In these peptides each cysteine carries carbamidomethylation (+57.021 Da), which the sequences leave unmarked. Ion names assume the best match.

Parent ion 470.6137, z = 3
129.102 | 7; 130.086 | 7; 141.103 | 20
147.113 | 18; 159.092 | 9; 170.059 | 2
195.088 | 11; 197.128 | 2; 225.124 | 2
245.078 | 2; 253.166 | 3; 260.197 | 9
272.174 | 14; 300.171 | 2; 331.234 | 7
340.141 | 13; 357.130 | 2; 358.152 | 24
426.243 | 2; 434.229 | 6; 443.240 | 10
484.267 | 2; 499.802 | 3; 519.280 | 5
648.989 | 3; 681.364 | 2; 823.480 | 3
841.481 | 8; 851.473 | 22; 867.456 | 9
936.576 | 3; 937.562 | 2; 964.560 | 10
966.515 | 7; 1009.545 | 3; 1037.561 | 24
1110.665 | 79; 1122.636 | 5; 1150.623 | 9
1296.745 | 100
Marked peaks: y1 +K 147.11 | y2 +I 260.20 | y3 +A 331.23 | y8 841.48 | y10 +LR 1110.67 | y11 +W 1296.75 | b2 +IW 300.17 | y1-H2O 129.10 | y1-NH3 130.09 | a2 272.17 | imm W 159.09
First choice: IWLRPGQEVAIK
P(correct): 99%
Theoretical neutral mass: 1408.8191 Da | Precursor mass error: +0.1 ppm | Share of listed intensity explained: 55% | Backbone bonds with an ion: 6 of 11 | Source protein: Nuclear pore membrane glycoprotein 210 (LOC113491631, A0A7E5V897) | Protein's organism: Trichoplusia ni | Residues whose order the peaks leave open: L3-R4, P5-V9

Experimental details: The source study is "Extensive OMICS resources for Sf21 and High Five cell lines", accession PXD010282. The study's record names Spodoptera frugiperda and Trichoplusia ni. Sample details: strain: High Five; material: cells; extract: tryptic peptides, high pH reversed-phase prefractionated; method: MaxQuant Andromeda peak list, HCD FTMS. Protease: trypsin. Fragments with a clear isotope pattern were recalculated as singly charged ions.